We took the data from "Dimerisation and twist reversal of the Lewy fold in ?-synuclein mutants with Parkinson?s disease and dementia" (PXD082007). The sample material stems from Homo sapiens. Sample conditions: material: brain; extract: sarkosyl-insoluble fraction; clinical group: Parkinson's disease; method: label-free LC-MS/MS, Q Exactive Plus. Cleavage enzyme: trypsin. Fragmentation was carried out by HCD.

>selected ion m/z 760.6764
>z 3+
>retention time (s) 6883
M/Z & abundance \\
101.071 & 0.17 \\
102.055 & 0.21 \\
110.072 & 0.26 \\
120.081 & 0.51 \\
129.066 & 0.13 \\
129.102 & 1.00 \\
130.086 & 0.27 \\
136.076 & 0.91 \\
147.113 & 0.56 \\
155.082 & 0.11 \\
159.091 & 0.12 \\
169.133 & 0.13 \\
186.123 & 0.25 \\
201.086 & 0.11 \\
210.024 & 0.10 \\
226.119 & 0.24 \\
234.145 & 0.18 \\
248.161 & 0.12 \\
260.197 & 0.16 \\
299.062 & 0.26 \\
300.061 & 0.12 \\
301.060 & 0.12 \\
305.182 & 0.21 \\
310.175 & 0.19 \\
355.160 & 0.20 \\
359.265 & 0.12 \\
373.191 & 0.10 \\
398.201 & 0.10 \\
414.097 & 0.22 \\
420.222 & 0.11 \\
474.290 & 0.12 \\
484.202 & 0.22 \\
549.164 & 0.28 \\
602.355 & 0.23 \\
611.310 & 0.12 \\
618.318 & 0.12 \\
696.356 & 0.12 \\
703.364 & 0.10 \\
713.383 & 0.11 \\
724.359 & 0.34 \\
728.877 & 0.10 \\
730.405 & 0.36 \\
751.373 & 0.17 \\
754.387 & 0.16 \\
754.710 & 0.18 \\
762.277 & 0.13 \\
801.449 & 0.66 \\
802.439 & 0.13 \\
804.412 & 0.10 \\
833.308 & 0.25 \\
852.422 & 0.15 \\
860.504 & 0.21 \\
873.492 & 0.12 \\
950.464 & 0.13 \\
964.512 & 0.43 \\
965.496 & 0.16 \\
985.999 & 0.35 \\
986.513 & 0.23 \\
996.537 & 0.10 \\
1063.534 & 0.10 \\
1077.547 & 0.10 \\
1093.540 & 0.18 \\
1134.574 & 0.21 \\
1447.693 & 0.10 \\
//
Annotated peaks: 147.113 (y(1)+ +K) | 260.197 (y(2)+ +L) | 359.265 (y(3)+ +V) | 474.290 (y(4)+ +D) | 602.355 (y(5)+ +Q) | 730.405 (y(6)+ +Q) | 801.449 (y(7)+ +A) | 964.512 (y(8)+ +Y) | 1093.540 (y(9)+ +E) | 1447.693 (y(13)+) | 724.359 (y(13)++) | 852.422 (y(16)++ +GKA) | 414.097 (b(3)+ +FC[Trioxidation]D) | 762.277 (b(6)+ +YGK) | 833.308 (b(7)+ +A) | 129.102 (y(1)-H2O+) | 130.086 (y(1)-NH3+) | 713.383 (y(6)-NH3+) | 751.373 (y(14)-NH3++) | 129.066 (int. GA) | 155.082 (int. PG) | 186.123 (int. GK) | 201.086 (int. AE) | 226.119 (int. APG) | 355.160 (int. PGAE) | 420.222 (int. YGKA) | 484.202 (int. PGAEE) | 101.071 (Imm-Q) | 102.055 (Imm-E) | 120.081 (Imm-F) | 136.076 (Imm-Y)
First choice: FC[Trioxidation]DYGKAPGAEEYAQQDVLK [0.85] / none of these [0.15]
Mods: trioxidation on C2
Chemical formula: C99H146N24O36S
Precursor mass error: +0.9 ppm
Matched intensity: 63%
Protein match: 2',3'-cyclic-nucleotide 3'-phosphodiesterase (CNP, P09543)
Protein positions: 256-275
Species: Homo sapiens
Order taken from the database: F1-D3, G5-K6, P8-E11